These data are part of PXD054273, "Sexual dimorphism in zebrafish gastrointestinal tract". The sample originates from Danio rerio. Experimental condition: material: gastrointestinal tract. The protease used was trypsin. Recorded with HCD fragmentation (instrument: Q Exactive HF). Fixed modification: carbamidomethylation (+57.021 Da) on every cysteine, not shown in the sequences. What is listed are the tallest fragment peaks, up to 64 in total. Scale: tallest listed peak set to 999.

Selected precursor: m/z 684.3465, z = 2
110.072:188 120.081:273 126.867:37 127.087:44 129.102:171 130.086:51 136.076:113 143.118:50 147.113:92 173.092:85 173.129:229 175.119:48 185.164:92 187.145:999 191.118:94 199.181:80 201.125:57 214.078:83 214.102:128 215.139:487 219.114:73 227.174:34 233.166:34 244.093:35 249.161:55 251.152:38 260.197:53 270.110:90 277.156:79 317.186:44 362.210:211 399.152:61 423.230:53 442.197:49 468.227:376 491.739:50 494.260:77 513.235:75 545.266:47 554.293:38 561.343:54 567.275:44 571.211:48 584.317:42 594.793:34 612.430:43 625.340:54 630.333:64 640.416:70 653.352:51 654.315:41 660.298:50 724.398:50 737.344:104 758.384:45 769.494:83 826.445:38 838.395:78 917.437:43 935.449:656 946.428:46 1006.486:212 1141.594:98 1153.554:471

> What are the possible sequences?
TIFAPTNEAFEK
Probability: 99%

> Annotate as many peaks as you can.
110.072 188 none
120.081 273 immonium F
126.867 37 none
127.087 44 none
129.102 171 y1-H2O
130.086 51 y1-NH3
136.076 113 none
143.118 50 none
147.113 92 y1
173.092 85 none
173.129 229 none
175.119 48 none
185.164 92 none
187.145 999 a2
191.118 94 internal FA-CO
199.181 80 none
201.125 57 none
214.078 83 none
214.102 128 none
215.139 487 b2
219.114 73 internal FA
227.174 34 none
233.166 34 none
244.093 35 internal NE
249.161 55 none
251.152 38 none
260.197 53 none
270.110 90 none
277.156 79 none
317.186 44 none
362.210 211 b3
399.152 61 none
423.230 53 none
442.197 49 internal PTNE
468.227 376 y8 2+
491.739 50 none
494.260 77 y4
513.235 75 internal PTNEA
545.266 47 none
554.293 38 none
561.343 54 none
567.275 44 none
571.211 48 none
584.317 42 none
594.793 34 none
612.430 43 none
625.340 54 none
630.333 64 none
640.416 70 none
653.352 51 none
654.315 41 none
660.298 50 internal PTNEAF
724.398 50 none
737.344 104 y6
758.384 45 none
769.494 83 none
826.445 38 none
838.395 78 y7
917.437 43 y8-H2O
935.449 656 y8
946.428 46 none
1006.486 212 y9
1141.594 98 none
1153.554 471 y10

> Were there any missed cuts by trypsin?
No site was missed.

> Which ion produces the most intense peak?
For m/z 187.145, the assignment is a2: the first 2 residues (TI), charge 1+, minus CO.

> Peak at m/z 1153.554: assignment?
Peak at m/z 1153.554, assigned y10: the last 10 residues (FAPTNEAFEK), charge 1+.